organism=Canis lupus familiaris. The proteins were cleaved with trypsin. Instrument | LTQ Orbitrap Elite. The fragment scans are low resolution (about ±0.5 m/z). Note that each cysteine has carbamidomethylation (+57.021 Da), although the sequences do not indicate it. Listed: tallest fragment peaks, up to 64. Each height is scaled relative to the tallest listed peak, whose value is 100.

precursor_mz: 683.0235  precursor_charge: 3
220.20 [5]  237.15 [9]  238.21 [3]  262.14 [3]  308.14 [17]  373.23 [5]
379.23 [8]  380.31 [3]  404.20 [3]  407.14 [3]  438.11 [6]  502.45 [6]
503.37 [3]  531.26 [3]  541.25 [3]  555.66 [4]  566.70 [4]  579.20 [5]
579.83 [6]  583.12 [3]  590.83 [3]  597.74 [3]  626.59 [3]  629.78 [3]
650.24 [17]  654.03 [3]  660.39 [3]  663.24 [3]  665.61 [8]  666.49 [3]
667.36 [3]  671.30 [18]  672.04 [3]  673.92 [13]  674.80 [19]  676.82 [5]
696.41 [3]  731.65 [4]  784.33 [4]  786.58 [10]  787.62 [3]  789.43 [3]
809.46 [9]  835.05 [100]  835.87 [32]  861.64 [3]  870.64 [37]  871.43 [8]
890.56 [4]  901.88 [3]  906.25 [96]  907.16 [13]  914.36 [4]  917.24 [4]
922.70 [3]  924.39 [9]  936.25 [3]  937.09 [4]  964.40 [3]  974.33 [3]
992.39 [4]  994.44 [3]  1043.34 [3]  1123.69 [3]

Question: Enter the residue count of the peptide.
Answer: Its length is 19 residues.

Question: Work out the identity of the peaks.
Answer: 786.58 = y14++, 835.05 = y15++ +P, 870.64 = y16++ +A, 906.25 = y17++ +A, 237.15 = b2+ +VH, 308.14 = b3+ +A, 379.23 = b4+ +A, 660.39 = b7+ +PPS, 789.43 = b8+ +E, 890.56 = b9+ +T, 937.09 = b18++, 650.24 = y18+++ or b13-H2O++, 380.31 = b4+ iso1

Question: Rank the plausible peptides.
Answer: VHAAPPSETPAEESKEIVR
Certainty: almost certain, 99%